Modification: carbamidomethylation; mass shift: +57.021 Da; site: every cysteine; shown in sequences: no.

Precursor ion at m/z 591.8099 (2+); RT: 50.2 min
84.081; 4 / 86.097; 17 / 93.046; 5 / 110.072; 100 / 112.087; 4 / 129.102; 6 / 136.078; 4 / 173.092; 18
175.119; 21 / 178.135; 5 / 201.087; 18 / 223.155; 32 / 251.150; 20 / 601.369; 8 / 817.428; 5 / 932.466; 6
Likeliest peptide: HIDTDAILER (prob. 30%); HLDTDAILER (prob. 30%); HLDTDALLER (prob. 30%)
These differ only by I and L, which have the same mass.
Ion assignments for the leading candidate:
86.097 → immonium L/I
110.072 → immonium H
112.087 → immonium R-17
175.119 → y1
223.155 → a2
251.150 → b2
601.369 → y5
932.466 → y8

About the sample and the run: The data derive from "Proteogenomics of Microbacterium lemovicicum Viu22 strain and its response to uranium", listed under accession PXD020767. Sample species: Microbacterium sp. LEw-1055. Sample conditions: strain: Viu22. The proteins underwent trypsin digestion. MS used: Q Exactive HF.